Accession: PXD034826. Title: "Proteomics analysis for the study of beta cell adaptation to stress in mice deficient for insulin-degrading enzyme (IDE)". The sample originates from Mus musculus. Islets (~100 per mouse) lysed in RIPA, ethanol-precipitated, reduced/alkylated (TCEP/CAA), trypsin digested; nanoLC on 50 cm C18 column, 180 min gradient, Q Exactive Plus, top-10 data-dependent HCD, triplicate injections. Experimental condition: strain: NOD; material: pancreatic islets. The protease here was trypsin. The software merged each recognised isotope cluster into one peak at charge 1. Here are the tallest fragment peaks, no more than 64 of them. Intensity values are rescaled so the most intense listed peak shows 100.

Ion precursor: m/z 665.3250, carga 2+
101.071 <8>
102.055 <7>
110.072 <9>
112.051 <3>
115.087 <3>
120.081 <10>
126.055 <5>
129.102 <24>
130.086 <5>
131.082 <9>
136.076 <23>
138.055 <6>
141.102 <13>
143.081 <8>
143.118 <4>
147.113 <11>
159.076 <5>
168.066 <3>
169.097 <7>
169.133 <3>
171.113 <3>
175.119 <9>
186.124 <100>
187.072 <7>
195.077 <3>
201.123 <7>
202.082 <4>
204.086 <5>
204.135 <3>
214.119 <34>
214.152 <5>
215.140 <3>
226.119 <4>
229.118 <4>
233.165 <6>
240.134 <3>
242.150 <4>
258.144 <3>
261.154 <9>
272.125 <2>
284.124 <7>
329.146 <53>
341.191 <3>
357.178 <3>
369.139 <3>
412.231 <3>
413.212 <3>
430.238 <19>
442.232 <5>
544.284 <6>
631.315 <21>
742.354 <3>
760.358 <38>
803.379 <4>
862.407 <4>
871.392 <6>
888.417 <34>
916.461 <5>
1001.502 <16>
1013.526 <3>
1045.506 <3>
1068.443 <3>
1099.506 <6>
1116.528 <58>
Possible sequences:
#1 (cam)-GVDLQESNPASR - 0.70
Measured neutral mass: 1328.635 Da
Peak assignments:
101.071 <8> [immonium Q]
102.055 <7> [immonium E]
110.072 <9> [unassigned]
112.051 <3> [unassigned]
115.087 <3> [unassigned]
120.081 <10> [unassigned]
126.055 <5> [unassigned]
129.102 <24> [unassigned]
130.086 <5> [unassigned]
131.082 <9> [AS-CO internal]
136.076 <23> [unassigned]
138.055 <6> [unassigned]
141.102 <13> [PA-CO internal]
143.081 <8> [unassigned]
143.118 <4> [unassigned]
147.113 <11> [unassigned]
159.076 <5> [AS internal]
168.066 <3> [unassigned]
169.097 <7> [PA internal]
169.133 <3> [unassigned]
171.113 <3> [unassigned]
175.119 <9> [y1]
186.124 <100> [a2]
187.072 <7> [unassigned]
195.077 <3> [unassigned]
201.123 <7> [DL-CO internal]
202.082 <4> [SN internal]
204.086 <5> [unassigned]
204.135 <3> [unassigned]
214.119 <34> [b2]
214.152 <5> [unassigned]
215.140 <3> [unassigned]
226.119 <4> [unassigned]
229.118 <4> [DL internal]
233.165 <6> [unassigned]
240.134 <3> [unassigned]
242.150 <4> [LQ internal]
258.144 <3> [unassigned]
261.154 <9> [unassigned]
272.125 <2> [unassigned]
284.124 <7> [unassigned]
329.146 <53> [b3]
341.191 <3> [unassigned]
357.178 <3> [DLQ internal]
369.139 <3> [unassigned]
412.231 <3> [y4-H2O]
413.212 <3> [y4-NH3]
430.238 <19> [y4]
442.232 <5> [b4]
544.284 <6> [y5]
631.315 <21> [y6]
742.354 <3> [y7-H2O]
760.358 <38> [y7]
803.379 <4> [unassigned]
862.407 <4> [unassigned]
871.392 <6> [y8-NH3]
888.417 <34> [y8]
916.461 <5> [unassigned]
1001.502 <16> [y9]
1013.526 <3> [unassigned]
1045.506 <3> [unassigned]
1068.443 <3> [unassigned]
1099.506 <6> [y10-NH3]
1116.528 <58> [y10]